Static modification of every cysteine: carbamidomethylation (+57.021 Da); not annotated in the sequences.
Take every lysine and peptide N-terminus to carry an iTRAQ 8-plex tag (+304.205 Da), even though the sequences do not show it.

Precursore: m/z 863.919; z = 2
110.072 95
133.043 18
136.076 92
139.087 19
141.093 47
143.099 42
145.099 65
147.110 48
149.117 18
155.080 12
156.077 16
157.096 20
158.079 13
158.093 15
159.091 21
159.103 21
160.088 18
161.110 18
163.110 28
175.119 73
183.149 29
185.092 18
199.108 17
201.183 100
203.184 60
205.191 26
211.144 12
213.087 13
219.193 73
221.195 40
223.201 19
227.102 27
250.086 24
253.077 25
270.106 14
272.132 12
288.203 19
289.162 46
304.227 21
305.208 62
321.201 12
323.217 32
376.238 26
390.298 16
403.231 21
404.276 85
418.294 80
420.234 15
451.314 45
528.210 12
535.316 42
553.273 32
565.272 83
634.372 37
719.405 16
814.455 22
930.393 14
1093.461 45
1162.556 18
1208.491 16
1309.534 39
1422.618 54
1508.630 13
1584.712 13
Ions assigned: 175.119 (y1 +R), 289.162 (y3 +GG), 565.272 (y5 +FE), 930.393 (y8 +SYD), 1093.461 (y9 +Y), 1208.491 (y10 +D), 1309.534 (y11 +T), 418.294 (b1 +L), 634.372 (b3 +TD), 1162.556 (b7), 158.093 (y1-NH3), 272.132 (y3-NH3), 390.298 (a1), 136.076 (Y immonium)
Proposed sequence: LTDYSYDFEGGR
Est. probability: 0.99
Alternatives: -
Theoretical neutral mass: 1725.8153 Da | Protein match: PKHD domain-containing transmembrane protein (C7M84_001031, A0A3R7MLR8) | Position in protein: 234-245 | Observed mass: 1725.823 Da | Specificity: one end was not made by the enzyme

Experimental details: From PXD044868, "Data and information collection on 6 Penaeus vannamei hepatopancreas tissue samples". Taxonomy: Penaeus vannamei. The sample: material: hepatopancreas; treatment: white spot syndrome virus infection; time: 12 h post infection. Proteolysis: trypsin. Instrument used: Q Exactive HF.